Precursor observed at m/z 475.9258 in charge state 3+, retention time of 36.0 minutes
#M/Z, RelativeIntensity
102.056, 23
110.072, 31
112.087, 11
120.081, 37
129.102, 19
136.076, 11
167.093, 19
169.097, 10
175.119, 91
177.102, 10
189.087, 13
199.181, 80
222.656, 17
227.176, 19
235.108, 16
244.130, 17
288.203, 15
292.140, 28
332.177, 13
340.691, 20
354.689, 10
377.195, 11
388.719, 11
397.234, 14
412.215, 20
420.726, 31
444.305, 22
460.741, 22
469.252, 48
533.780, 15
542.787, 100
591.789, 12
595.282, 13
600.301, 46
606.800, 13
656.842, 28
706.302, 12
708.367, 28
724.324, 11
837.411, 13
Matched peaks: 110.072 is H immonium, 112.087 is R-NH3 immonium, 120.081 is F immonium, 175.119 is y1, 199.181 is a2, 222.656 is y3++, 227.176 is b2, 292.140 is internal PH(+57.02), 412.215 is y6-NH3++, 420.726 is y6++, 444.305 is y3, 460.741 is y7-NH3++, 469.252 is y7++, 533.780 is y8-H2O++, 542.787 is y8++, 591.789 is y9-NH3++, 600.301 is y9++, 656.842 is y10++
Top hit: ILDFPH(+57.02)SDLRR
Certainty: tentative
Close rivals: ILDFPHSD(+57.02)LRR - speculative

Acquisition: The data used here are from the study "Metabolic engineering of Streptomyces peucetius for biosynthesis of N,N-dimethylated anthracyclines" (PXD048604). Organism of origin: Streptomyces peucetius subsp. caesius. Peptides were produced with trypsin as the protease. Recorded with HCD fragmentation (instrument: Q Exactive HF).